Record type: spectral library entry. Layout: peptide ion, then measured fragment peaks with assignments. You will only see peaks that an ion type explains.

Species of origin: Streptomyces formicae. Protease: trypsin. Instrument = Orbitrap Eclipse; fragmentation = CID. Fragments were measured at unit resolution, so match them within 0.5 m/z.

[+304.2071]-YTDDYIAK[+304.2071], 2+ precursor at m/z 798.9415
{440.28, 144} [a(1)]  {451.32, 758} [y(1)]  {468.31, 513} [b(1)]  {522.42, 1000} [y(2)]  {569.33, 187} [b(2)]
{635.45, 395} [y(3)]  {684.34, 888} [b(3)]  {781.35, 147} [b(4)-H2O]  {789.93, 619} [precursor-H2O^2]  {913.56, 695} [y(5)]
{962.48, 441} [b(5)]  {1028.56, 252} [y(6)]  {1075.59, 959} [b(6)]  {1076.51, 116} [b(6)+i]  {1129.73, 659} [y(7)]
{1130.71, 171} [y(7)+i]  {1146.55, 707} [b(7)]
Confidence: almost certain, 99%

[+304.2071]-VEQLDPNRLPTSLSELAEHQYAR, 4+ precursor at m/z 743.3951
{337.70, 34} [y(5)^2]  {537.20, 86} [y(4)]  {674.24, 119} [y(5)]  {694.99, 1000} [y(18)^3]  {803.38, 99} [y(6)]
{818.95, 48} [b(12)-H2O^2]  {827.91, 45} [b(12)^2]  {874.41, 114} [y(7)]  {875.38, 70} [y(7)+i]  {884.43, 40} [b(13)^2]
{889.49, 320} [b(5)]  {890.47, 140} [b(5)+i]  {918.98, 33} [b(14)-H2O^2]  {992.48, 116} [b(15)^2]
Confidence: almost certain, 99%

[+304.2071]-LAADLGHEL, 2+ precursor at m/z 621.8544
{398.19, 60} [y(3)]  {418.30, 18} [b(1)]  {437.20, 41} [y(4)-H2O]  {455.19, 32} [y(4)]  {489.31, 12} [b(2)]
{491.84, 368} [b(7)^2]  {542.33, 90} [b(3)-H2O]  {556.34, 1000} [b(8)^2]  {560.42, 17} [b(3)]  {568.34, 198} [y(5)]
{612.90, 299} [precursor-H2O^2]  {675.39, 302} [b(4)]  {676.23, 14} [b(4)+i]  {788.44, 72} [b(5)]  {845.53, 202} [b(6)]
{846.49, 19} [b(6)+i]  {982.58, 28} [b(7)]
Confidence: almost certain, 99%

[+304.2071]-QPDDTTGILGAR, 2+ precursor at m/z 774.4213
{405.26, 67} [a(1)]  {433.24, 420} [b(1)]  {645.38, 212} [b(3)]  {742.41, 57} [b(4)-H2O]  {760.39, 297} [b(4)]
{765.33, 192} [precursor-H2O^2]  {788.45, 365} [y(8)]  {903.49, 215} [y(9)]  {1019.36, 45} [b(7)]  {1115.60, 1000} [y(11)]
{1116.55, 129} [y(11)+i]  {1245.69, 54} [b(9)]  {1373.67, 81} [b(11)]
Confidence: almost certain, 99%

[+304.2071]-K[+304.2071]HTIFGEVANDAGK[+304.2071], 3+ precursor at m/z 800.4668
{488.26, 144} [b(3)^2]  {508.37, 208} [y(2)]  {544.91, 274} [b(4)^2]  {579.36, 370} [y(3)]  {618.38, 304} [b(5)^2]
{694.46, 212} [y(4)]  {711.78, 411} [b(7)^2]  {761.11, 1000} [b(8)^2]  {808.49, 160} [y(5)]  {853.44, 206} [b(10)^2]
{879.50, 390} [y(6)]  {910.99, 607} [b(11)^2]  {946.51, 294} [b(12)^2]  {975.01, 156} [b(13)^2]  {978.52, 153} [y(7)]
{1164.54, 140} [y(9)]  {1311.67, 154} [y(10)]
Confidence: almost certain, 99%